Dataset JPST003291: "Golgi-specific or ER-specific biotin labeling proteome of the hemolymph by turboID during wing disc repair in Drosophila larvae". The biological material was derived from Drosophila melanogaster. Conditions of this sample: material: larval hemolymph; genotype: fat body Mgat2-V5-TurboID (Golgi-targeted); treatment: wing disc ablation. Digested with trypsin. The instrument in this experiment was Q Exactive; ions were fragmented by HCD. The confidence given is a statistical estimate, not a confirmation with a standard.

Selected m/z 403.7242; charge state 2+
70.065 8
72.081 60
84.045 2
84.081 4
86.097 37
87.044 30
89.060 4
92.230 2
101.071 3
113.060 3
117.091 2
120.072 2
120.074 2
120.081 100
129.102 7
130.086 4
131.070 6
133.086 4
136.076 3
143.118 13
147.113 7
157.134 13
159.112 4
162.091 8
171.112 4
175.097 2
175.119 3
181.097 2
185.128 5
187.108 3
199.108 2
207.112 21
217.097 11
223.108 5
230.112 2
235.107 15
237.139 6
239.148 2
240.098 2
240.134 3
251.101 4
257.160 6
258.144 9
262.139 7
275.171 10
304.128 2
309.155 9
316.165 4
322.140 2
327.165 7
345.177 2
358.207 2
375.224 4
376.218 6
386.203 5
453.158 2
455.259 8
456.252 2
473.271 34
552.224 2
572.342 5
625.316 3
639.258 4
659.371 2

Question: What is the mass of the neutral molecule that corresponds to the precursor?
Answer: That works out to 805.434 Da: (m/z − 1.00728) × 2.

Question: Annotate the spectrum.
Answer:
F immonium 120.081
V immonium 72.081
y4 473.271
a2 207.112
b2 235.107
b2-H2O 217.097
y2 275.171
y2-NH3 258.144
int(PTQ-H2O) 309.155
y4-H2O 455.259
P immonium 70.065
y1 147.113
y1-H2O 129.102
int(PTQ) 327.165
y2-H2O 257.160
y3 376.218
y4^2 237.139
y5 572.342
K-NH3 immonium 84.081
int(SV-CO) 159.112
b3-H2O 316.165
y1-NH3 130.086
int(PT-CO) 171.112
Q immonium 101.071
int(SV) 187.108
int(PT) 199.108
Q-NH3 immonium 84.045
y6 659.371
int(PT-H2O) 181.097
int(TQ) 230.112
y3-H2O 358.207

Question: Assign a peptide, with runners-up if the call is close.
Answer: FSVPTQK, 0.99

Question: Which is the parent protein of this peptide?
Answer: Larval serum protein 1 gamma chain (Lsp1gamma, P11997), residues 17 to 23 (other genes whose proteins hold it: 1).

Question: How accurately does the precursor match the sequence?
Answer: Since the calculated m/z is 403.7240, the error works out to +0.5 ppm.